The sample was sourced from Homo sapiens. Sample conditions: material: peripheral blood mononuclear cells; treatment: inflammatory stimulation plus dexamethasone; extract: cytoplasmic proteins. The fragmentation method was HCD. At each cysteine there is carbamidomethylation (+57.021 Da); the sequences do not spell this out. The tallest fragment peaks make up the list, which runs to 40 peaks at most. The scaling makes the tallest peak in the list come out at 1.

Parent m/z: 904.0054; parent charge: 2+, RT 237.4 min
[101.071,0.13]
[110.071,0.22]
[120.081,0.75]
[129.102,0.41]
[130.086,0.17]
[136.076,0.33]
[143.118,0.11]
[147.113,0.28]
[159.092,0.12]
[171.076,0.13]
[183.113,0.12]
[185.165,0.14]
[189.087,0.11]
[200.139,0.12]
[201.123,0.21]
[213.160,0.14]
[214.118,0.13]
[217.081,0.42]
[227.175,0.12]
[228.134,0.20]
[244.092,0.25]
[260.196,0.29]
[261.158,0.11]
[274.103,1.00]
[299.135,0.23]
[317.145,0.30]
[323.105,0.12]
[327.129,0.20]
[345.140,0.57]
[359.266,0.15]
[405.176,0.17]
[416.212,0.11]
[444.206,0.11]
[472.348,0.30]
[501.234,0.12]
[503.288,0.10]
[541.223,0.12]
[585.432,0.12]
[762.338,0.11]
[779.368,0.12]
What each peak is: 274.103 = b3; 120.081 = immonium F; 345.140 = b4; 217.081 = b2; 129.102 = y1-H2O; 317.145 = a4; 472.348 = y4; 260.196 = y2; 147.113 = y1; 244.092 = int(DGA); 228.134 = int(GAV); 327.129 = b4-H2O; 130.086 = y1-NH3; 405.176 = int(FQE); 359.266 = y3; 185.165 = int(LV-CO); 213.160 = int(LV); 214.118 = int(VN); 101.071 = immonium Q; 541.223 = b6-NH3; 227.175 = int(LI); 585.432 = y5; 189.087 = a2; 444.206 = b5; 416.212 = a5; 261.158 = int(FL); 503.288 = int(EFLI)
Top hit: TDGAVNFQEFLILVIK, 0.99
Cleavages seen: 9 of 15; Protein match: Protein S100-A8 (S100A8, P05109); Location: 62-77; Protein's organism: Homo sapiens